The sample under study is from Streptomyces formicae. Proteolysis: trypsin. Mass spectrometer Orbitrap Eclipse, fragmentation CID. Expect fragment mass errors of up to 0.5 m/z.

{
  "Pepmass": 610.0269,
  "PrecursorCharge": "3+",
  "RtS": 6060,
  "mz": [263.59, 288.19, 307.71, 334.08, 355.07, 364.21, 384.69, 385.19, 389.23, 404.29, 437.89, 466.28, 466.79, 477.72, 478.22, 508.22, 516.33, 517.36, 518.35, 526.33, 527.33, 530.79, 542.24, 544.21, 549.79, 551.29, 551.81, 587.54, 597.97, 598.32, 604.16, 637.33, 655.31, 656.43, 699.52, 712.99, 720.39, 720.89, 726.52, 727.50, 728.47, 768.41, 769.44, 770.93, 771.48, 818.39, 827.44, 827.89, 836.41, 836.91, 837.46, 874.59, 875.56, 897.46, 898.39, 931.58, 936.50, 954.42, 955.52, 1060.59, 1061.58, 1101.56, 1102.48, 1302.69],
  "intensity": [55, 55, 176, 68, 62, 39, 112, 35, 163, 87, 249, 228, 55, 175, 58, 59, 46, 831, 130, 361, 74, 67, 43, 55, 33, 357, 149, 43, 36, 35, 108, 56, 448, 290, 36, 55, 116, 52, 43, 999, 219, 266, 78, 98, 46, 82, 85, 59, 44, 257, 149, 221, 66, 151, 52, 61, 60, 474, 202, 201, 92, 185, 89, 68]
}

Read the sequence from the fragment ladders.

Neutral mass 1827.059 Da (precursor m/z 610.0269, 3+).

With water plus a proton (19.018) as the starting point, the y ladder from the C-terminus reads:
y2 288.19: +269.17 = tentatively L/I + R, order unknown
y3 389.23: +101.04 = T
y4 526.33: +137.10 = H
y5 655.31: +128.98 = E
y6 768.41: +113.10 = L/I
y7 897.46: +129.05 = E
y8 954.42: +56.96 = G
y9 1101.56: +147.14 = F
The gap from the last y ion to the whole peptide (MH+) is 726.51, which corresponds to residues left unassigned

The b ions, taken from the N-terminus, build up from a proton (1.007):
b1 404.29: +403.28 = V with the terminal +304.21
b2 517.36: +113.07 = L/I
b4 727.50: +210.14 = tentatively L/I + P, order unknown
b5 874.59: +147.09 = F
b6 931.58: +56.99 = G
b7 1060.59: +129.01 = E
b9 1302.69: +242.10 = tentatively E + L/I, or N + Q, order unknown

Putting the steps together: [TMTpro]-VL(210.14 Da)FGELEHT(269.17 Da). This is not a full sequence. Read L as L or I.

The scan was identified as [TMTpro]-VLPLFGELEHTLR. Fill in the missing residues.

210.14: PL, 210.137 by calculation
269.17: LR, 269.185 by calculation
Total: 1827.058 Da calculated, 1827.059 Da from the precursor.

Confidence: 99%
Identified fragments: y4^2 263.59, y2 288.19, b3^2 307.71, y6^2 384.69, y3 389.23, b1 404.29, b5^2 or y11^3 437.89, b6^2 466.28, y8^2 477.72, y4-H2O 508.22, b2 517.36, b2 13C 518.35, y4 526.33, y4 13C 527.33, b7^2 530.79, y9-H2O^2 542.24, y9^2 551.29, b8^2 587.54, precursor-H2O^3 604.16, y5-H2O 637.33, y5 655.31, a4 699.52, y12^2 712.99, b10^2 720.39, b4 727.50, b4 13C 728.47, y6 768.41, y6 13C 769.44, b11^2 770.93, b12-H2O^2 818.39, b12^2 827.44, b5 874.59, b5 13C 875.56, y7 897.46, y7 13C 898.39, b6 931.58, y8-H2O 936.50, y8 954.42, y8 13C 955.52, b7 1060.59, b7 13C 1061.58, y9 1101.56, y9 13C 1102.48, b9 1302.69